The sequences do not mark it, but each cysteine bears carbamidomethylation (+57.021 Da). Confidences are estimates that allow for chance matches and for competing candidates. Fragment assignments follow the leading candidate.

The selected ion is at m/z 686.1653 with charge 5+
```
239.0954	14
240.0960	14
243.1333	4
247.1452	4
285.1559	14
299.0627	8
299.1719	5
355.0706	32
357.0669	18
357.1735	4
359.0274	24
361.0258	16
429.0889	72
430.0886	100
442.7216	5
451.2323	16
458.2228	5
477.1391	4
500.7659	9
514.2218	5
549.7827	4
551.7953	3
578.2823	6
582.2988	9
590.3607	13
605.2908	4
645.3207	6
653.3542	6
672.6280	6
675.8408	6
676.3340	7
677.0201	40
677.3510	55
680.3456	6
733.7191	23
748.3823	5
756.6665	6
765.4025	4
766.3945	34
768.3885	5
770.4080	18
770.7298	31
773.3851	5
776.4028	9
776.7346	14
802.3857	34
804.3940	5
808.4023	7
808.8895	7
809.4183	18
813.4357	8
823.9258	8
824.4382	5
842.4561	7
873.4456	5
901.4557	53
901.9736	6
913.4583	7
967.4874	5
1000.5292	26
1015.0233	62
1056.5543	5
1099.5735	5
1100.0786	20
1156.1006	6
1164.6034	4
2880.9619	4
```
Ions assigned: 582.2988 -> y10++ | 823.9258 -> y14++ | 901.9736 -> y16++ | 1015.0233 -> y18++ | 677.0201 -> y18+++ | 1100.0786 -> y20++ | 733.7191 -> y20+++ | 776.4028 -> y21+++ | 809.4183 -> y22+++ | 842.4561 -> y23+++ | 802.3857 -> b7 | 901.4557 -> b8 | 451.2323 -> b8++ | 1000.5292 -> b9 | 500.7659 -> b9++ | 1099.5735 -> b10 | 357.1735 -> b6-H2O++ | 442.7216 -> b8-NH3++ | 285.1559 -> int. VQG | 299.1719 -> int. QGL | 677.3510 -> y18+++ iso1 | 776.7346 -> y21+++ iso1
Interpretation: MLRDQSAVVVQGLPEGVAFKHPENYDLATLK as its M+1 isotope
Assignment confidence: fairly high
Elemental formula: C153H245N41O46S
Explained intensity: 44%
Bonds covered: 9 of 30
Protein: General transcription factor II-I (GTF2I, P78347)
Residues: 141-171
Neutral mass: 3425.790 Da (M+1 peak)
Order taken from the database: M1-A7, G12-L13, P14-E15, G16-V17, A18-H21, P22-K31

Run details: This one is from Homo sapiens. The sample: strain: U2OS; treatment: hydroxyurea; time: 2 h; extract: His10-SUMO-2 conjugate purification (denaturing). Protease used: trypsin. For these spectra the fragmentation method was HCD.